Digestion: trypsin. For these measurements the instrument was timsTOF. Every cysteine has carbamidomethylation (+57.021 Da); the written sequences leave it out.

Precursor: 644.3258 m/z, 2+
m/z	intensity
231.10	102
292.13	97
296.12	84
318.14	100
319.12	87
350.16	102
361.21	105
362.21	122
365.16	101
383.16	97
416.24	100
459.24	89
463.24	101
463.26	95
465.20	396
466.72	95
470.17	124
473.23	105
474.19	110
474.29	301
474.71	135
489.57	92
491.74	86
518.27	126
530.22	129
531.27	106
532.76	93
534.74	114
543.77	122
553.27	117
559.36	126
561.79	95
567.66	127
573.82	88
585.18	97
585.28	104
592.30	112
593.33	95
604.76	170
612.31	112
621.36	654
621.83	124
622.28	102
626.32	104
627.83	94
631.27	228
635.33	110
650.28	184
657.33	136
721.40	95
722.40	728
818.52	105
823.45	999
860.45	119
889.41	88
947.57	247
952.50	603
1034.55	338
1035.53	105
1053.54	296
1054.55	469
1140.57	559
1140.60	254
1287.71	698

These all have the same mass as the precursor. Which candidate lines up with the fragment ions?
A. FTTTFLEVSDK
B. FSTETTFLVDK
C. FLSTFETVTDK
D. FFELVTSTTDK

B, i.e. FSTETTFLVDK. Matched fragment ions of the b and y series: 2 for A, 9 for B, 1 for C and 1 for D.

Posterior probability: 0.99
Assignments:
823.45 → y7
722.40 → y6
621.36 → y5
952.50 → y8
1140.57 → y10
465.20 → b4
474.29 → y4
1053.54 → y9
518.27 → y9-H2O++
361.21 → y3
1035.53 → y9-H2O
231.10 → int(TE)
318.14 → b3-H2O
561.79 → y10-H2O++